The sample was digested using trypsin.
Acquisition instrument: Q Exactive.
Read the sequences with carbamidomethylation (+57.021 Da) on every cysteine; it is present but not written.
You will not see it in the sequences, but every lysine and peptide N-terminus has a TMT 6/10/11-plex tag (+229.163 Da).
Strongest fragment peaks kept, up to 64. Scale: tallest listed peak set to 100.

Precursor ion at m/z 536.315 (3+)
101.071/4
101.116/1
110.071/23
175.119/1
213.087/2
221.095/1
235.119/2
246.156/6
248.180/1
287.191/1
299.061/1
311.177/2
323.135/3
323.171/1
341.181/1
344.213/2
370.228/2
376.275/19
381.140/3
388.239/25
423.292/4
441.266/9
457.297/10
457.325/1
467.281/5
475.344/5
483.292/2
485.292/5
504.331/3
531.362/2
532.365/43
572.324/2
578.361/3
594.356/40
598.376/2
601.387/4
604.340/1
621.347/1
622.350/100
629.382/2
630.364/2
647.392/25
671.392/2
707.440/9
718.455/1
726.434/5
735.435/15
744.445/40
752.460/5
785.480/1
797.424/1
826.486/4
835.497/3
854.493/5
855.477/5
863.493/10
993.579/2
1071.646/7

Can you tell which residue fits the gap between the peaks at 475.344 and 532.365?
The gap is 57.021, which matches glycine (G), residue mass 57.021.

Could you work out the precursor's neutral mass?
It is 1605.923 Da, since (m/z − 1.00728) × 3 gives that value.

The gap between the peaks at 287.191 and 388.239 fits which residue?
Taking the difference yields 101.048, in agreement with threonine (T), residue mass 101.048.

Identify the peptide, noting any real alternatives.
1. GTPHIQPN[Deamidated]GVK (0.99)

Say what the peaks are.
m/z 101.071: immonium Q
m/z 110.071: immonium H
m/z 213.087: internal PN[Deamidated]
m/z 235.119: internal PH
m/z 287.191: b1
m/z 370.228: b2-H2O
m/z 376.275: y1
m/z 388.239: b2
m/z 457.297: a3
m/z 467.281: b3-H2O
m/z 475.344: y2
m/z 485.292: b3
m/z 532.365: y3
m/z 594.356: a4
m/z 604.340: b4-H2O
m/z 622.350: b4
m/z 629.382: y4-H2O
m/z 630.364: y4-NH3
m/z 647.392: y4
m/z 707.440: a5
m/z 735.435: b5
m/z 744.445: y5
m/z 835.497: a6
m/z 855.477: y6-NH3
m/z 863.493: b6

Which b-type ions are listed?
b1, b2, b3, b4, b5 and b6.

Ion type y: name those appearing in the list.
y1, y2, y3, y4 and y5.